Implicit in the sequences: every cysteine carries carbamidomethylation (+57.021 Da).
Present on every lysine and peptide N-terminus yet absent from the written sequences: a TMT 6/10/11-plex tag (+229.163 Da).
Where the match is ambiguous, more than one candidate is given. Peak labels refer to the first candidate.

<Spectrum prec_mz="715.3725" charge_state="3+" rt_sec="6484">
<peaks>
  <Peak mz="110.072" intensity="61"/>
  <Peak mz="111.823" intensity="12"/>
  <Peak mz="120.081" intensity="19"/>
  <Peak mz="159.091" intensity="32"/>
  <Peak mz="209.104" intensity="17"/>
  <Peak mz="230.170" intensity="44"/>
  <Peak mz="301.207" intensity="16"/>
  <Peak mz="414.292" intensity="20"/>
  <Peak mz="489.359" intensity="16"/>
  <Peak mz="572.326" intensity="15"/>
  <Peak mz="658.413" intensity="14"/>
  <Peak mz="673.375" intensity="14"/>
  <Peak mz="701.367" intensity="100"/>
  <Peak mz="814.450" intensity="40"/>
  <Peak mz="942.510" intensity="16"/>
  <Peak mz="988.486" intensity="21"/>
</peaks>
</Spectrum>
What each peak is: immonium H 110.072, immonium F 120.081, int. AH 209.104, whole tag 230.170, b3 572.326, a4 673.375, b4 701.367, b5 814.450, b6 942.510, y8 988.486
Top hit: DLNELQTLIEAHFESR [0.90]
Modified residues: only the fixed ones; Monoisotopic mass: 2143.1112 Da; Matched intensity: 76%; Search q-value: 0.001; Species: Danio rerio; Precursor neutral mass: 2143.096 Da; Residues the ladder does not order: D1-N3, T7-L8, I9-R16

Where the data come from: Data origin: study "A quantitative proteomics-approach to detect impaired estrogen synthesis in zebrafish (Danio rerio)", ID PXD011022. organism=Danio rerio. Zebrafish were exposed for 21 days to the aromatase inhibitor fadrozole at 0, 0.1, 1 and 10 µg/L in a fish short-term reproduction assay to link aromatase inhibition with reproductive effects. Liver and gonad proteomes of each sex were quantified by TMT-6plex, with the dose groups and replicates pooled into one multiplexed run per tissue. Tissue homogenized in urea/thiourea/CHAPS/TEAB; TCEP reduction, iodoacetamide alkylation, overnight trypsin digestion; TMT-6plex labelling and pooling; nanoLC gradient 5–95% acetonitrile, data-dependent acquisition on Q Exactive. Sample details: material: liver; time: 21 days exposure. The protease used was trypsin. Run on Q Exactive.